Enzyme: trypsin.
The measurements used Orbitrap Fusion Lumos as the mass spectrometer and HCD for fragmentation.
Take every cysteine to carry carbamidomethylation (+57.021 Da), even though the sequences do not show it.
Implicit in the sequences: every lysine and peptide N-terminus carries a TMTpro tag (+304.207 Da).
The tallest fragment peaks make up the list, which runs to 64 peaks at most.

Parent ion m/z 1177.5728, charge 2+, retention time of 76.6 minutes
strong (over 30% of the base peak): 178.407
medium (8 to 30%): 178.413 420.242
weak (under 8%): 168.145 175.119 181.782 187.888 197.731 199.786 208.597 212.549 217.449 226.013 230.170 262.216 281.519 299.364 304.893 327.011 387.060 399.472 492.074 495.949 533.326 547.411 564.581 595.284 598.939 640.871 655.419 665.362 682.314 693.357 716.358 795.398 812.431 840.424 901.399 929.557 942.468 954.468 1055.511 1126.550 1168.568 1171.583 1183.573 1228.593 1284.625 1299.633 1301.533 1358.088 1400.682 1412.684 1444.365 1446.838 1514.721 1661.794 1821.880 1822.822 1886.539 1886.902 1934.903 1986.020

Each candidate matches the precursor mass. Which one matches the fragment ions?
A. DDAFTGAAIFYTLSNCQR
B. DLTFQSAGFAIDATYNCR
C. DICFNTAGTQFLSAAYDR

C

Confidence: high
Ion assignments:
175.119  y1
420.242  b1
533.326  b2
595.284  y5
665.362  a3
682.314  y6
693.357  b3
795.398  y7
812.431  a4
840.424  b4
942.468  y8
954.468  b5
1055.511  b6
1126.550  b7
1168.568  p-H2O++
1171.583  y10
1183.573  b8
1228.593  y11
1284.625  b9
1299.633  y12
1400.682  y13
1412.684  b10
1514.721  y14
1661.794  y15
1934.903  y17